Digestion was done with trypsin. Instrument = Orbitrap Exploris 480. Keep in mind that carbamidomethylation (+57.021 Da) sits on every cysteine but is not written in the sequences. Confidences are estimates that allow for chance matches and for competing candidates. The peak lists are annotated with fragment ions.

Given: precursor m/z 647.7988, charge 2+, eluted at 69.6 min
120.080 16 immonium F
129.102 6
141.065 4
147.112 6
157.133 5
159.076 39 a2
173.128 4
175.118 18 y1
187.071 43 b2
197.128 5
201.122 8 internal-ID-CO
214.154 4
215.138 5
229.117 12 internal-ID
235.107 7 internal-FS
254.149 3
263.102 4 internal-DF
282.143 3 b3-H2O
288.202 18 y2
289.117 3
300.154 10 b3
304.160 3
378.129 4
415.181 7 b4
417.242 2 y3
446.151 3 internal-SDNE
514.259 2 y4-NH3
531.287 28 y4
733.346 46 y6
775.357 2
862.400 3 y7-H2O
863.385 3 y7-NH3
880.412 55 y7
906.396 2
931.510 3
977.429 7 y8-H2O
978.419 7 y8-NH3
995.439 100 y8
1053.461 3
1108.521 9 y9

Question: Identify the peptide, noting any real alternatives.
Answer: DAIDFSDNEIR
How sure: firm, 99%

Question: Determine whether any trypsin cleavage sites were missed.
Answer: No missed cleavages.

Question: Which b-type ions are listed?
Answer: b2, b3 and b4.